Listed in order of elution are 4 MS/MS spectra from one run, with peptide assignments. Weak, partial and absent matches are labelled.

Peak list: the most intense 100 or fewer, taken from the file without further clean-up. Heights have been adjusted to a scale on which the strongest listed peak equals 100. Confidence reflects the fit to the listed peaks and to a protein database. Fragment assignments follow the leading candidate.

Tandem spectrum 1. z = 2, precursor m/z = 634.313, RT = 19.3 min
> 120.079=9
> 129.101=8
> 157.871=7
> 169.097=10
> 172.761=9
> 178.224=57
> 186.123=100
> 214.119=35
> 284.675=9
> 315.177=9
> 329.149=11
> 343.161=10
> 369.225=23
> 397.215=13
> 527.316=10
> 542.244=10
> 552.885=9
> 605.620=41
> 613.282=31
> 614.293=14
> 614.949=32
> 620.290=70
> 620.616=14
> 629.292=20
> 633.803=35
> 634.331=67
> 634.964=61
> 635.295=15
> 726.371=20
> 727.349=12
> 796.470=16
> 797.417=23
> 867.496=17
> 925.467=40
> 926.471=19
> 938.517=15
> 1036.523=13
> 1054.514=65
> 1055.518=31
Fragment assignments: no assignments
Best hit: unassigned
Precursor neutral mass: 1266.611 Da

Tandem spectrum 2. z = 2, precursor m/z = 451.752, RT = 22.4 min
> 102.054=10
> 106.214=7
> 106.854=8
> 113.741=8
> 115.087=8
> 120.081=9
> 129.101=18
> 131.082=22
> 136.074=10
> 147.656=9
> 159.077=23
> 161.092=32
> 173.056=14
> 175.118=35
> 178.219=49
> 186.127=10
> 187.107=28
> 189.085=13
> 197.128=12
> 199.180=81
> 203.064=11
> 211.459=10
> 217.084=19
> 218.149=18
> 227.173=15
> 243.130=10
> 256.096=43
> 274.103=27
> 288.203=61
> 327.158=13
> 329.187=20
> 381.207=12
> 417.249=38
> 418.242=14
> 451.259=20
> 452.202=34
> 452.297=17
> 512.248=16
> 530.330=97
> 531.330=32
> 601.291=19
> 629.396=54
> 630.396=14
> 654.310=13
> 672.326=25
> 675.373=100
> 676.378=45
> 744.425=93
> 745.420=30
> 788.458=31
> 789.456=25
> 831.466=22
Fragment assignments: 175.118 y1 +R, 288.203 y2 +I, 417.249 y3 +Q[Deamidated], 530.330 y4 +I, 629.396 y5 +V, 744.425 y6 +D, 831.466 y7 +S, 159.077 b2 +AS, 274.103 b3 +D, 256.096 b3-H2O, 131.082 a2, 203.064 internal SD, 531.330 y4 iso1, 630.396 y5 iso1
Best hit: ASDVIQ[Deamidated]IR
Probability correct: 0.99
Explained intensity: 41%; Source protein: Uncharacterized protein (I4F81_012097, A0ACC3CHH7); Precursor neutral mass: 901.489 Da

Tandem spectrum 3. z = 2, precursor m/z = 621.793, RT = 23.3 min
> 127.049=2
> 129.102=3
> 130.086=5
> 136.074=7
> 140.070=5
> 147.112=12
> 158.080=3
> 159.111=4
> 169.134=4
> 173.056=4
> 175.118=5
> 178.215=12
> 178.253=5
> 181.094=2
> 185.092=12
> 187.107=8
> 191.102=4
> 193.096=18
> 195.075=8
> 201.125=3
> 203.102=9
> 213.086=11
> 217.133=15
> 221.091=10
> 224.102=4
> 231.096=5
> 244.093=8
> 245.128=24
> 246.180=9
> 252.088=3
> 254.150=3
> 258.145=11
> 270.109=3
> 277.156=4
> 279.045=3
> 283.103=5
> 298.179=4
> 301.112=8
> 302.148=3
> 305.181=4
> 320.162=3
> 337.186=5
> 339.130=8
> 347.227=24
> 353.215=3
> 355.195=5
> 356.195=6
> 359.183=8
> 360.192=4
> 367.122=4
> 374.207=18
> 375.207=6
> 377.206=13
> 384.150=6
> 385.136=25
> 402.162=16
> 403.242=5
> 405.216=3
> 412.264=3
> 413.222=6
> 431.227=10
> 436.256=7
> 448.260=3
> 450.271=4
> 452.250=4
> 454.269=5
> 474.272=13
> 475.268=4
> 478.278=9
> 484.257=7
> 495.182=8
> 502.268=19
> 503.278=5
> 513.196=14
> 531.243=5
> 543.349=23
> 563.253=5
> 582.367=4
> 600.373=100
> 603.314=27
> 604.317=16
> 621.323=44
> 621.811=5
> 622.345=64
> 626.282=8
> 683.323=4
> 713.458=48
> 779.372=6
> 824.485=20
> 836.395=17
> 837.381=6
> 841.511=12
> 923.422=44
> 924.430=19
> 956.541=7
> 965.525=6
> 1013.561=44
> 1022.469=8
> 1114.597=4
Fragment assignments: 175.118 y1 +R, 478.278 y4 +GFV, 779.372 y7 +GED, 836.395 y8 +G, 923.422 y9 +S, 221.091 b2 +GY, 320.162 b3 +V, 302.148 b3-H2O, 193.096 a2, 136.074 imm Y, 924.430 y9 iso1
Best hit: GYVSGGEDGFVR
Probability correct: 0.80
Precursor neutral mass: 1241.571 Da

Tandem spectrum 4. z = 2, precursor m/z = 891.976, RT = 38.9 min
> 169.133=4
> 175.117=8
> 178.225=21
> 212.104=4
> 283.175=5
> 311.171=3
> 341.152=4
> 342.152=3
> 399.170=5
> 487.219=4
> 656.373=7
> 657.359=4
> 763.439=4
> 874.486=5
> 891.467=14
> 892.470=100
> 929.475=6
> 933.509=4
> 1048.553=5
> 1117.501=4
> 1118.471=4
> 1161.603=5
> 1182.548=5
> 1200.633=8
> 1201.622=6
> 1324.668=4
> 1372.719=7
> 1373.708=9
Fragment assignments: 175.117 y1 +R, 656.373 y6, 929.475 y9 +SAD, 1200.633 y12 +GTL, 1372.719 y14 +TA, 212.104 b3 +GGP, 311.171 b4 +V, 283.175 a4
Best hit: GGPVVTAGTLSADAPAELR isolated at M+1
Probability correct: 0.90
Explained intensity: 19%; Source protein: Uncharacterized protein (I4F81_002439, A0ACC3BPE3); Precursor neutral mass: 1781.937 Da (M+1 peak)

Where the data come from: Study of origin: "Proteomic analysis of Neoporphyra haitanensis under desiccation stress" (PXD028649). Species of origin: Pyropia haitanensis. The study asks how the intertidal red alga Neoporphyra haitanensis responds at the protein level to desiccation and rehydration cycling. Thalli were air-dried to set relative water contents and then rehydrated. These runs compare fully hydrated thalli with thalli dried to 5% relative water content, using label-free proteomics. Recorded for this sample: material: thalli; treatment: desiccation to 5% relative water content. The proteins were cleaved with trypsin. Instrument and fragmentation method: Orbitrap Fusion Lumos, HCD.